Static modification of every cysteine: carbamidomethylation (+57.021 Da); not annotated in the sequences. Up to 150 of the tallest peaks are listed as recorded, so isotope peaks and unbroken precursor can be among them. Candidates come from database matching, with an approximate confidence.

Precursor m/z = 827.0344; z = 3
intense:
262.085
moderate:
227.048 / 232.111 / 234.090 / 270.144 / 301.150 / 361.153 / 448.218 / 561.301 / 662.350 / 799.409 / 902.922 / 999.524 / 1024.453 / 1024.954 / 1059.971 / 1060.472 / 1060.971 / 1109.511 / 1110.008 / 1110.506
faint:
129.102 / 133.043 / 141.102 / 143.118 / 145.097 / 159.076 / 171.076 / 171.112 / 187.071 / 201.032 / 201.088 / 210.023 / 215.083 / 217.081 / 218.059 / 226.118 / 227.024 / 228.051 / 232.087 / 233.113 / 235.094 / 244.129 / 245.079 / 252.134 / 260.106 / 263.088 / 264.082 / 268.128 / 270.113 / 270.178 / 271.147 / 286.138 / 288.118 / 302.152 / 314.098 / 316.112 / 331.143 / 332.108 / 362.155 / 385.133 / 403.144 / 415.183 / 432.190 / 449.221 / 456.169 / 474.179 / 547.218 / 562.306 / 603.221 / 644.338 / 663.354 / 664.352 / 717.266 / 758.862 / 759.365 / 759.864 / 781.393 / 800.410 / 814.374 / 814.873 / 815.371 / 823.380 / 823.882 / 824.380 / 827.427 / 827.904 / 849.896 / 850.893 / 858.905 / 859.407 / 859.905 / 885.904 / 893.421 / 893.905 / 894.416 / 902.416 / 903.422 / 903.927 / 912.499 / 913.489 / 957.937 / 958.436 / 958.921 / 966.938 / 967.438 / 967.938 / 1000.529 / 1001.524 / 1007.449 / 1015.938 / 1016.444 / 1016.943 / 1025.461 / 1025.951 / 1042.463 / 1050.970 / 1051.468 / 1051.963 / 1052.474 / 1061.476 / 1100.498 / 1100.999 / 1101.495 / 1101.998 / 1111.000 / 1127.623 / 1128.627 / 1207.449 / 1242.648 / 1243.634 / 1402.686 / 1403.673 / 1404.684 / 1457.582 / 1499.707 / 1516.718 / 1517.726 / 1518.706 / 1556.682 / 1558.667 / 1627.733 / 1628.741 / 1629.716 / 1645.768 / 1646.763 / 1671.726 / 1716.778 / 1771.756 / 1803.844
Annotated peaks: 244.129 = y2 +D(-h2o)K, 301.150 = y3 +G, 448.218 = y4 +F, 561.301 = y5 +L, 662.350 = y6 +T, 799.409 = y7 +H, 912.499 = y8 +L, 999.524 = y9 +S, 1127.623 = y10 +K, 1242.648 = y11 +D, 1402.686 = y12 +C, 1516.718 = y13 +N, 758.862 = y13++, 1645.768 = y14 +E, 823.380 = y14++, 858.905 = y15++ +A, 1803.844 = y16 +S, 902.416 = y16++, 966.938 = y17++ +E, 1024.453 = y18++ +D, 1059.971 = y19++ +A, 1109.511 = y20++ +V, 262.085 = b2 +TC, 361.153 = b3 +V, 432.190 = b4 +A, 547.218 = b5 +D, 129.102 = y1-H2O, 226.118 = y2-H2O, 644.338 = y6-H2O, 781.393 = y7-H2O, 814.374 = y14-H2O++, 814.873 = y14-NH3++, 849.896 = y15-H2O++, 893.421 = y16-H2O++, 893.905 = y16-NH3++, 957.937 = y17-H2O++, 1015.938 = y18-NH3++, 1050.970 = y19-H2O++, 1051.468 = y19-NH3++, 1100.498 = y20-H2O++, 234.090 = a2, 143.118 = internal-VA-CO, 159.076 = internal-SA, 171.112 = internal-VA, 187.071 = internal-AD, 201.088 = internal-AE, 217.081 = internal-ES, 232.111 = internal-CV-CO, 260.106 = internal-CV, 286.138 = internal-VAD, 288.118 = internal-ESA, 314.098 = internal-DES-H2O, 316.112 = internal-ADE, 331.143 = internal-CVA, 332.108 = internal-DES, 403.144 = internal-ADES, 415.183 = internal-VADE, 133.043 = immonium C(cam), 233.113 = internal-CV-CO 13C, 235.094 = a2 13C, 263.088 = b2 13C, 302.152 = y3 13C, 362.155 = b3 13C, 449.221 = y4 13C, 562.306 = y5 13C, 663.354 = y6 13C, 664.352 = y6 13C2, 759.365 = y13++ 13C, 759.864 = y13++ 13C2, 800.410 = y7 13C, 815.371 = y14-NH3++ 13C, 823.882 = y14++ 13C, 824.380 = y14++ 13C2, 859.407 = y15++ 13C, 859.905 = y15++ 13C2, 902.922 = y16++ 13C, 903.422 = y16++ 13C2, 903.927 = y16++ 13C3, 958.436 = y17-H2O++ 13C, 967.438 = y17++ 13C, 967.938 = y17++ 13C2, 1000.529 = y9 13C, 1001.524 = y9 13C2, 1016.444 = y18-NH3++ 13C, 1016.943 = y18-NH3++ 13C2, 1024.954 = y18++ 13C, 1025.461 = y18++ 13C2, 1051.963 = y19-NH3++ 13C, 1052.474 = y19-NH3++ 13C2, 1060.472 = y19++ 13C, 1060.971 = y19++ 13C2, 1061.476 = y19++ 13C3, 1100.999 = y20-H2O++ 13C, 1101.495 = y20-H2O++ 13C2, 1101.998 = y20-H2O++ 13C3, 1110.008 = y20++ 13C, 1110.506 = y20++ 13C2, 1111.000 = y20++ 13C3, 1128.627 = y10 13C, 1517.726 = y13 13C, 1646.763 = y14 13C
Match: TCVADESAENCDKSLHTLFGD(-h2o)K (90%)
Intensity explained: 81%
Bond coverage: 19 of 21
From protein: Albumin (ALB, P02768)
Protein positions: 76-97
Taxon: Homo sapiens
Residues the ladder does not order: T1-C2, D21-K22

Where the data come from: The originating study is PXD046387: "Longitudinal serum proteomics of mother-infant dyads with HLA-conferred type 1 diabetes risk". Sample source (organism): Homo sapiens. Protease used: trypsin. Acquired on Q Exactive HF with HCD.